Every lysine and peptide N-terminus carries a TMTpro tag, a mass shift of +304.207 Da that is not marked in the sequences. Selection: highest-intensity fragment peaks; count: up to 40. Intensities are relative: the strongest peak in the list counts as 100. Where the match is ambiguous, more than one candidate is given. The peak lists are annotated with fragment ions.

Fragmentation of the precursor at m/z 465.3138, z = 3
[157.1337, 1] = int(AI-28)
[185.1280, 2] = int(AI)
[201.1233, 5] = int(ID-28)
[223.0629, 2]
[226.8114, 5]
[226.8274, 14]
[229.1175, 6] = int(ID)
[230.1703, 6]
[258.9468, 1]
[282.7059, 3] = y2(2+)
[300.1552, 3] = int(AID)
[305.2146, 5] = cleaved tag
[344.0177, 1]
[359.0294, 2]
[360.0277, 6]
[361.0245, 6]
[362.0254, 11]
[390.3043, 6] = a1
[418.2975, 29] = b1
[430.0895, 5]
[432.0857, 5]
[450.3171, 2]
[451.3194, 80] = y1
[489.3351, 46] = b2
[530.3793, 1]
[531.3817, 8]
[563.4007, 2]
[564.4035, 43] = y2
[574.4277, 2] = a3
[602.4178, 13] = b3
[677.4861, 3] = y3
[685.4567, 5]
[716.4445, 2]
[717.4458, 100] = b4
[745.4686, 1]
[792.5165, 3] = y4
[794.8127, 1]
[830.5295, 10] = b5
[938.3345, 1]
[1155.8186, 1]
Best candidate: IAIDILK - confident
Mods: only the fixed ones; Chemical formula: C53[13C]14H118N10[15N]4O16; Theoretical neutral mass: 1392.9201 Da; Intensity explained: 80%; Backbone bonds with an ion: 6 of 6; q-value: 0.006; Measured neutral mass: 1392.920 Da; Order not shown by the fragments: none

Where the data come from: Digestion enzyme: trypsin. Note that the instrument was Orbitrap Fusion Lumos.